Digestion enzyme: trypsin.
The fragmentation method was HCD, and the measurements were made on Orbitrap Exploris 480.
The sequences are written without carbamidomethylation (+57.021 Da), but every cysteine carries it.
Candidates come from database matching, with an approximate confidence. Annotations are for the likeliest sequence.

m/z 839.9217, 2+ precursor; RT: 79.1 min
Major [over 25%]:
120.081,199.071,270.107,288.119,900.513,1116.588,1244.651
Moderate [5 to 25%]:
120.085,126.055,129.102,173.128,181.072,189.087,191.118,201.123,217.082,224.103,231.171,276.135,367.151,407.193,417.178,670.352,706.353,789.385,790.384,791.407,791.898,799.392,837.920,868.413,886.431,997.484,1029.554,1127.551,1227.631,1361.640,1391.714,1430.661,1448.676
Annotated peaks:
m/z 120.081: immonium F
m/z 173.128: internal IS-CO
m/z 189.087: a2
m/z 199.071: b2-H2O
m/z 201.123: internal IS
m/z 217.082: b2
m/z 231.171: y2
m/z 270.107: b3-H2O
m/z 276.135: internal FQ
m/z 288.119: b3
m/z 417.178: b4-H2O
m/z 670.352: internal PRISES
m/z 900.513: y8
m/z 1029.554: y9
m/z 1116.588: y10
m/z 1127.551: b10-H2O
m/z 1227.631: y11-NH3
m/z 1244.651: y11
m/z 1361.640: b12
m/z 1391.714: y12
m/z 1430.661: b13-H2O
m/z 1448.676: b13
What it could be:
1. ESAFQSEPRISESLV (confidence 0.99)
Modifications: none | Precursor error: +4.7 ppm | Explained intensity: 74% | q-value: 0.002 | Peptide ends: one end was not made by the enzyme | Order taken from the database: E1-S2, P8-E12, L14-V15